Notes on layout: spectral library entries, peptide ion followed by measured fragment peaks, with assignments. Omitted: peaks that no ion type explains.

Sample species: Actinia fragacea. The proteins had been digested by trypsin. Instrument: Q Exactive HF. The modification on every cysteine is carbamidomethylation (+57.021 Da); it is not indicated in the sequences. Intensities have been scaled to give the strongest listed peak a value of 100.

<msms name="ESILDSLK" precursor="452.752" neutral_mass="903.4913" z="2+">
<x>102.055 129.102 130.086 147.112 199.070 260.196 347.228 462.254 575.337 688.425</x>
<rel>26.4 58.6 33.6 71.8 14.2 32.5 39.5 85.3 100.0 21.4</rel>
<assignment>"a1" "y1-H2O" "y1-NH3" "y1" "b2-H2O" "y2" "y3" "y4" "y5" "y6"</assignment>
</msms>
Confidence in the match: almost certain, 99%

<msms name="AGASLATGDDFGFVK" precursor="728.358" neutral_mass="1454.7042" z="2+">
<x>120.081 129.066 129.102 130.086 147.112 159.076 173.127 200.102 201.123 216.097 246.180 269.124 287.133 372.223 382.207 400.218 450.270 597.337 712.363 827.387 884.411 985.459 1038.489 1056.496 1169.576 1256.606</x>
<rel>28.7 21.6 36.8 12.0 21.5 10.6 17.7 21.6 50.1 13.3 13.6 34.4 23.5 18.9 31.4 11.6 19.8 32.1 17.5 12.3 55.9 92.8 15.1 100.0 18.8 12.5</rel>
<assignment>"immonium F" "b2" "y1-H2O" "y1-NH3" "y1" "internal-AS" "internal-SL-CO" "b3" "internal-SL" "internal-GAS" "y2" "b4-H2O" "b4" "a5" "b5-H2O" "b5" "y4" "y5" "y6" "y7" "y8" "y9" "y10-H2O" "y10" "y11" "y12"</assignment>
</msms>
Confidence in the match: almost certain, 99%

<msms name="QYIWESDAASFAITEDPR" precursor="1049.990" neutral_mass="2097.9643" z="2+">
<x>101.071 136.075 159.091 175.119 255.145 264.133 272.171 274.117 292.128 300.170 316.128 387.200 405.211 574.260 617.284 703.305 720.330 730.369 801.406 948.473 1035.510 1106.547 1177.581 1292.605 1379.640 1508.675 1694.763 1810.783</x>
<rel>3.2 4.6 10.8 5.7 2.8 15.7 100.0 7.3 21.0 6.2 5.7 6.2 18.4 7.9 7.2 3.4 3.1 4.1 5.7 3.1 11.1 9.7 10.7 3.5 19.4 13.3 11.9 3.0</rel>
<assignment>"a1" "immonium Y" "immonium W" "y1" "y2-NH3" "a2" "y2" "b2-H2O" "b2" "internal-IW" "internal-WE" "y3" "b3" "b4-NH3" "y5" "b5-NH3" "b5" "y6" "y7" "y8" "y9" "y10" "y11" "y12" "y13" "y14" "y15" "b16-NH3"</assignment>
</msms>
Confidence in the match: almost certain, 99%

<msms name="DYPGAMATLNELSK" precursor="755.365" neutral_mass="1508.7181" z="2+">
<x>104.053 127.086 129.102 130.086 136.075 147.112 155.081 201.122 216.097 226.118 228.134 234.144 244.092 251.102 279.096 357.157 428.195 590.311 607.311 616.319 804.442 875.482 1006.526 1077.555 1134.579 1231.632</x>
<rel>15.8 16.3 57.5 15.2 75.4 33.5 62.4 18.4 20.1 91.1 16.4 27.3 16.7 81.2 16.8 21.0 18.3 17.0 16.4 100.0 50.2 62.5 54.9 18.5 68.0 28.4</rel>
<assignment>"immonium M" "internal-PG-CO" "y1-H2O" "y1-NH3" "immonium Y" "y1" "internal-PG" "internal-LS" "internal-NE-CO" "internal-PGA" "internal-LN" "y2" "internal-NE" "a2" "b2" "internal-PGAM" "internal-PGAMA" "y5" "y12-H2O++" "y12++" "y7" "y8" "y9" "y10" "y11" "y12"</assignment>
</msms>
Confidence in the match: almost certain, 99%